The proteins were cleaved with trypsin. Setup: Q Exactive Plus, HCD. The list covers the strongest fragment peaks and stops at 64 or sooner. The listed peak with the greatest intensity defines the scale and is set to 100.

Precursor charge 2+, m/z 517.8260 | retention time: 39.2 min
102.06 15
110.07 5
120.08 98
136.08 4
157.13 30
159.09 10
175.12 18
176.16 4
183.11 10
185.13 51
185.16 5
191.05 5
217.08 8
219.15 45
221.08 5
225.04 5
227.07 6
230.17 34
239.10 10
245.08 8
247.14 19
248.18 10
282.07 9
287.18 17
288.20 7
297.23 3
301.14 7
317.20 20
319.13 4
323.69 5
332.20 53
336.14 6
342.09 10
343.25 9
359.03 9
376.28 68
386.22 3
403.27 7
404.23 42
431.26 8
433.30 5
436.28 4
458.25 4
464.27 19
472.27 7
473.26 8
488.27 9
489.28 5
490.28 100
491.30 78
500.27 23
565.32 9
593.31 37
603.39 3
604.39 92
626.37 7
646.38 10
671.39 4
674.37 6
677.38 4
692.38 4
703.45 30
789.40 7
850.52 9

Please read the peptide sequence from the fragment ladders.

The 2+ precursor at m/z 517.8260 corresponds to a neutral mass of 1033.637 Da.

Stepping through the y ions from the C-terminus, beginning from water plus a proton (19.018):
y1 376.28: +357.26 = K(+229.16)
y2 491.30: +115.02 = D
y3 604.39: +113.09 = L/I
y4 703.45: +99.06 = V
y5 850.52: +147.07 = F
From the last y ion to the whole peptide (MH+): 184.12 = perhaps A + L/I (order unknown)

In the b series, reading runs from the N-terminus and begins at a proton (1.007):
b2 185.13: +184.12 = perhaps A + L/I (order unknown)
b3 332.20: +147.07 = F
b4 431.26: +99.06 = V
Difference between MH+ less water and the last b ion: 585.37 = a stretch that the mass alone does not identify

Together the steps give [184.12]FVLDK[TMT6plex], with each open stretch written as its mass. L stands for leucine or isoleucine, which have the same mass.

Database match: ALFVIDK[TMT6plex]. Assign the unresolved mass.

184.12 Da is AL, whose residues add up to 184.121.
Whole peptide: calculated 1033.637 Da, measured 1033.637.

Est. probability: 0.98
Assignments:
y1	376.28
y2	491.30
y3	604.39
y4	703.45
y5	850.52
b2	185.13
b3	332.20
b4	431.26
a2	157.13
a4	403.27
int. FV-28	219.15
int. FV	247.14
imm(F)	120.08
cleaved tag	230.17